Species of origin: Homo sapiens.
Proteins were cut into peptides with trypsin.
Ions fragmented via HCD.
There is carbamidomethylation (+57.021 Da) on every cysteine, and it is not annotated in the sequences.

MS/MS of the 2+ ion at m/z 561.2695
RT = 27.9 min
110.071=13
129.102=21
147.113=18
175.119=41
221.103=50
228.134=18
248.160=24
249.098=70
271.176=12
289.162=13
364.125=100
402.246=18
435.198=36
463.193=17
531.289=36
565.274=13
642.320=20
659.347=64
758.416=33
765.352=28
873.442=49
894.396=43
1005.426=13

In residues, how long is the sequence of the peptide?
9 residues long.

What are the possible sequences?
[Gln->pyro-Glu]-QHDVQELNR - 99%

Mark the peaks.
175.119: y(1)+ +R | 289.162: y(2)+ +N | 402.246: y(3)+ +L | 531.289: y(4)+ +E | 659.347: y(5)+ +Q | 758.416: y(6)+ +V | 873.442: y(7)+ +D | 249.098: b(2)+ +[Gln->pyro-Glu]-QH | 364.125: b(3)+ +D | 463.193: b(4)+ +V | 642.320: y(5)-NH3+ | 221.103: a(2)+ | 435.198: a(4)+ | 228.134: internal-VQ | 110.071: imm(H)

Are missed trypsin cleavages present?
It has none.

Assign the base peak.
m/z 364.125 is labelled b(3)+, which refers to the first 3 residues (QHD), charge 1+.

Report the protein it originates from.
Ubiquitin carboxyl-terminal hydrolase 40 (USP40, Q9NVE5), residues 131 to 139.

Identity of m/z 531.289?
m/z 531.289 is due to y(4)+, that is, the last 4 residues (ELNR), charge 1+.